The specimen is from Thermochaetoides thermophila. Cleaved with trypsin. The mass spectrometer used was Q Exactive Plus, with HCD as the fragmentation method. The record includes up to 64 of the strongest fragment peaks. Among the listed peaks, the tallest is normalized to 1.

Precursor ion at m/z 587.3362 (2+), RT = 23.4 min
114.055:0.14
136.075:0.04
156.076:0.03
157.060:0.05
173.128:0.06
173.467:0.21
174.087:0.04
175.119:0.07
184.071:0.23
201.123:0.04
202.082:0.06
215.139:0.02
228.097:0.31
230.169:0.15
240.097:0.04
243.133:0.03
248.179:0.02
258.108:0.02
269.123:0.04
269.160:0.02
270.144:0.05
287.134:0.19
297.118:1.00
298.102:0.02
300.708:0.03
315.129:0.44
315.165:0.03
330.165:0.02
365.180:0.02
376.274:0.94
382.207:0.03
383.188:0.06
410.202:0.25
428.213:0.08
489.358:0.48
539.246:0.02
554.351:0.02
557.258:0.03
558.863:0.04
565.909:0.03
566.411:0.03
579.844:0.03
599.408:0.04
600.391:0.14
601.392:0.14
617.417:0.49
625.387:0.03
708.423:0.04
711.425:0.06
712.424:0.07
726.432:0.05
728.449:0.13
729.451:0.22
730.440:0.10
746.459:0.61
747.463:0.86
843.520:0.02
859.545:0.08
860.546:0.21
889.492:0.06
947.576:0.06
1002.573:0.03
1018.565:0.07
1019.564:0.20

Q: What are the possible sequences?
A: [Acetyl]-ANSLEQLK[TMT6plex]
Estimated confidence: 99%

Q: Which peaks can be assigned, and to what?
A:
m/z 114.06: b1
m/z 173.13: internal-SL-CO
m/z 174.09: internal-NS-CO
m/z 184.07: internal-NS-H2O
m/z 201.12: internal-SL
m/z 202.08: internal-NS
m/z 215.14: internal-LE-CO
m/z 228.10: b2
m/z 230.17: whole tag
m/z 240.10: internal-EQ-H2O
m/z 243.13: internal-LE
m/z 258.11: internal-EQ
m/z 287.13: a3
m/z 297.12: b3-H2O
m/z 298.10: b3-NH3
m/z 315.13: b3
m/z 315.17: internal-NSL
m/z 330.17: internal-SLE
m/z 376.27: y1
m/z 410.20: b4-H2O
m/z 428.21: b4
m/z 489.36: y2
m/z 539.25: b5-H2O
m/z 557.26: b5
m/z 599.41: y3-H2O
m/z 600.39: y3-NH3
m/z 617.42: y3
m/z 728.45: y4-H2O
m/z 746.46: y4
m/z 859.55: y5

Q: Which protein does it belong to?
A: Transaldolase (CTHT_0013420, G0S1F6, Chaetomium thermophilum), residues 2 to 9.